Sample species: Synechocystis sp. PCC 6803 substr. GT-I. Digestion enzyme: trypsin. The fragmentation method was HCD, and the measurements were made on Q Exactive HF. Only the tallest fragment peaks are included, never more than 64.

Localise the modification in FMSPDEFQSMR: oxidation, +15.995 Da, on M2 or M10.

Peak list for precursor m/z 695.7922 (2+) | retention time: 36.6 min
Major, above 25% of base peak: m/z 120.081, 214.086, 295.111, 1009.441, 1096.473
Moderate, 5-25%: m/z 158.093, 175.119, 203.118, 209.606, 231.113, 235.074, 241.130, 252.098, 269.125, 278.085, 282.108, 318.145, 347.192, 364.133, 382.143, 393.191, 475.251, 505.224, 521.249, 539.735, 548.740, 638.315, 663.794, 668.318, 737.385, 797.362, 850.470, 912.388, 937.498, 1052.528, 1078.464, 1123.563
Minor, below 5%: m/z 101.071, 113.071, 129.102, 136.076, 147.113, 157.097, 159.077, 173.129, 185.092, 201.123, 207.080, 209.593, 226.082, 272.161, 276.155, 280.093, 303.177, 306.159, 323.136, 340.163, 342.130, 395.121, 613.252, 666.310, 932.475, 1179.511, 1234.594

FM(+15.99)SPDEFQSMR, with M2 as the site. It is M2, and not M10, that fits b2 at 295.111, y8 at 1009.441 and y9 at 1096.473.

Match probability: 0.99
Peak labels: Q immonium = 101.07 | F immonium = 120.08 | internal-SP-CO = 157.10 | y1-NH3 = 158.09 | y1 = 175.12 | internal-SP = 185.09 | internal-M(+15.99)S-CO = 207.08 | b2-CH4SO = 231.11 | internal-M(+15.99)S = 235.07 | b2 = 295.11 | y2 = 306.16 | b3-CH4SO = 318.15 | internal-PDE = 342.13 | b3-H2O = 364.13 | b3 = 382.14 | y3 = 393.19 | y8++ = 505.22 | y4 = 521.25 | y9-H2O++ = 539.74 | y9++ = 548.74 | y10-H2O++ = 613.25 | precursor-CH4SO++ = 663.79 | y5 = 668.32 | y6 = 797.36 | y7 = 912.39 | y8 = 1009.44 | y9-H2O = 1078.46 | y9 = 1096.47 | y10-CH4SO = 1179.51